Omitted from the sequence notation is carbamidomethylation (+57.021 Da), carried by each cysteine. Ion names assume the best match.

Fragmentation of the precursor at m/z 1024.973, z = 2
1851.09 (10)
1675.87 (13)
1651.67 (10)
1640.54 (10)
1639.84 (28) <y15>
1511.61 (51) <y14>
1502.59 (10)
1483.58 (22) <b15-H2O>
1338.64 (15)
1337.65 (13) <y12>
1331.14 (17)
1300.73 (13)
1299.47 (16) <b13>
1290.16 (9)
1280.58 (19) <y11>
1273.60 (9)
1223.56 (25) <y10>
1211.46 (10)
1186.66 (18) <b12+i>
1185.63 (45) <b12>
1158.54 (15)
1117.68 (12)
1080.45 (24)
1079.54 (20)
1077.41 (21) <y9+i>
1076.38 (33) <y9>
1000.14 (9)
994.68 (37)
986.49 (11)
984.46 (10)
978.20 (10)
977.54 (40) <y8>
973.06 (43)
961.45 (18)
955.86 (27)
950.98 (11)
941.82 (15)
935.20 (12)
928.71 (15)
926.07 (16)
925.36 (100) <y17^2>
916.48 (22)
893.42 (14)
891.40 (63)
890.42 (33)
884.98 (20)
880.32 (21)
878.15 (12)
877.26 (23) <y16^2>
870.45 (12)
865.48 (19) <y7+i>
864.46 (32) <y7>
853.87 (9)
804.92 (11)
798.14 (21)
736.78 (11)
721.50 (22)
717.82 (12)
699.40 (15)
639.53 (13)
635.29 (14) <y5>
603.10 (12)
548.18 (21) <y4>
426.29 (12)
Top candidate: AQPIQSSGGM(+15.99)VLNDSPM(+15.99)ER - 0.99
Calculated mass: 2047.9303 Da
Intensity explained: 41%
Cleavages seen: 13 of 18
Source protein: Uncharacterized protein (KP509_01G125600, A0A8T2VQF1)
Residues: 174-192
Measured neutral mass: 2047.931 Da
Order taken from the database: A1-Q2, P16-R19

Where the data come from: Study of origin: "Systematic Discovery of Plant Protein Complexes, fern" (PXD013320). This one is from Ceratopteris richardii. For digestion, trypsin was used. Acquisition was done on Orbitrap Fusion. Fragments were measured at unit resolution, so match them within 0.5 m/z.